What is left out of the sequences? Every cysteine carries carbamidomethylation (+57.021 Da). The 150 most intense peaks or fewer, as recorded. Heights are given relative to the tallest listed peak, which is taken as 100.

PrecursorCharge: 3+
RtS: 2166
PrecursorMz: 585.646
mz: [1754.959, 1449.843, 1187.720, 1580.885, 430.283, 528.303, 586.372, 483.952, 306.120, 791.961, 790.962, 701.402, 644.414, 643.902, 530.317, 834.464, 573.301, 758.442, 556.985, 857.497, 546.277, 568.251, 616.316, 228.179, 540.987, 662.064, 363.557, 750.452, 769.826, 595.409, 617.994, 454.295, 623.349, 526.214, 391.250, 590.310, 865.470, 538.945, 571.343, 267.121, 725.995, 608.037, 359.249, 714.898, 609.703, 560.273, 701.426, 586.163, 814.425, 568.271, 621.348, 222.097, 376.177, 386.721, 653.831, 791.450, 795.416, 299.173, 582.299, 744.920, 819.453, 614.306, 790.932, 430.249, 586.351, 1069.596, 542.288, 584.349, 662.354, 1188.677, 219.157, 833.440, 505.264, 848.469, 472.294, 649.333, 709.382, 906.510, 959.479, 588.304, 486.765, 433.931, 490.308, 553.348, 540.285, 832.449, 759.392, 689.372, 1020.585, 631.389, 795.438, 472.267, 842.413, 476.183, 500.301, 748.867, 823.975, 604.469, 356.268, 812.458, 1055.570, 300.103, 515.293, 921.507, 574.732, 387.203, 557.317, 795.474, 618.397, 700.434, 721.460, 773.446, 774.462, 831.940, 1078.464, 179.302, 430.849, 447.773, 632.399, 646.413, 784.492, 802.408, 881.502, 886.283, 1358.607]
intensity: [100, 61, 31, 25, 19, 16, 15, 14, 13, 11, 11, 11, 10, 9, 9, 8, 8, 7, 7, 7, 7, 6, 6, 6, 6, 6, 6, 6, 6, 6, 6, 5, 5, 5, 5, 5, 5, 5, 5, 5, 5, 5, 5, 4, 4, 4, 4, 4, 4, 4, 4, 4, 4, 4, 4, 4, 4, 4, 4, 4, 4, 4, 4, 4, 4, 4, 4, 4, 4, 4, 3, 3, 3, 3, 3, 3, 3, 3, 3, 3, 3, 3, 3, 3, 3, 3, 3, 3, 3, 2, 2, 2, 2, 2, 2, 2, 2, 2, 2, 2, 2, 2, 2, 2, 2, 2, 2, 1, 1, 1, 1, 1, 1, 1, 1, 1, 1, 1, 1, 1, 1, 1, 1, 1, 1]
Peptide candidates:
  SSMYVKVKMDGVAIAR - confident, 99%
Modified residues: none | Molecular formula: C76H131N21O22S2 | Intensity explained: 35% | Observed mass: 1753.916 Da | Stretches of unproven order: Y4-V5, K6-V7, D10-V12, A13-R16
Peak annotations: 356.268 = internal KVK | 430.283 = y4 | 483.952 = y13(3+) | 490.308 = internal YVKV | 568.251 = b5 | 701.402 = y7 | 795.416 = b7 | 832.449 = y8 | 834.464 = y15(2+) | 1449.843 = y13 | 1580.885 = y14 | 1754.959 = p

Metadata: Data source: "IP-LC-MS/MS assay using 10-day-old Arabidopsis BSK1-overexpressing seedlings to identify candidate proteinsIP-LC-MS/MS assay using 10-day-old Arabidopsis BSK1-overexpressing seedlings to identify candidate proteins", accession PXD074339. The sample originates from Arabidopsis thaliana. Digestion of the proteins employed trypsin. The spectra come from timsTOF Pro, and fragmentation was by CID.